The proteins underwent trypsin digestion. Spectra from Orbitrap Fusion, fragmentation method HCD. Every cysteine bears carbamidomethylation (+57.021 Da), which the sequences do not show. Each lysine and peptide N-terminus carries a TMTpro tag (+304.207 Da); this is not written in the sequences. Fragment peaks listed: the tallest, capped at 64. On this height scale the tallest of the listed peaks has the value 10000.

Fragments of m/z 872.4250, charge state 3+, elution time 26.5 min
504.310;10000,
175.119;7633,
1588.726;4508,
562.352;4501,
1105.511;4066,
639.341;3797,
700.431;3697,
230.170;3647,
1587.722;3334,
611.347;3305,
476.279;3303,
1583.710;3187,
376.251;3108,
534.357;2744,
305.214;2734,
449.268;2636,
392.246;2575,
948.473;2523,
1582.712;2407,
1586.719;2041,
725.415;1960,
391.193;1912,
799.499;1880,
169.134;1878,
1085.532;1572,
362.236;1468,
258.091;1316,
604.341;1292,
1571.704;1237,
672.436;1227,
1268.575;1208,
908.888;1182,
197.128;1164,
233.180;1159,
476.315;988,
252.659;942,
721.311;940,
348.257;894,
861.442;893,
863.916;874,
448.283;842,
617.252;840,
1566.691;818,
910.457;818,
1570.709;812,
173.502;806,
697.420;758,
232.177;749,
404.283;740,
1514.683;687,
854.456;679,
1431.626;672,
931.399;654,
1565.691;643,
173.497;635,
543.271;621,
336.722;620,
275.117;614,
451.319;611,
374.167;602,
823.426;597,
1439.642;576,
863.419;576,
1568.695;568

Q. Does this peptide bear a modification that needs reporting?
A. None.

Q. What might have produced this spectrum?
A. AQPVVPCQGCEHSQESTQLR (prob. 0.99)

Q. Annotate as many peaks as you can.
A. 504.310 (b2) | 175.119 (y1) | 700.431 (b4) | 376.251 (b1) | 305.214 (tag ion) | 948.473 (y8) | 799.499 (b5) | 1085.532 (y9) | 604.341 (y5) | 672.436 (a4) | 908.888 (y15^2) | 476.315 (a2) | 348.257 (a1) | 861.442 (y7) | 1431.626 (y12) | 543.271 (y9^2)

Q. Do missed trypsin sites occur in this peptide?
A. None were missed.

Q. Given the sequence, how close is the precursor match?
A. We calculate m/z 872.4257, so the error is -0.8 ppm.

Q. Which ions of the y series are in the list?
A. y1, y5, y7, y8, y9, y12 and y15.

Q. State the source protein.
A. Kinesin-like protein (Kifc3, A0A8I5ZSI9), residues 317 to 336; number of other genes with the same peptide: 1.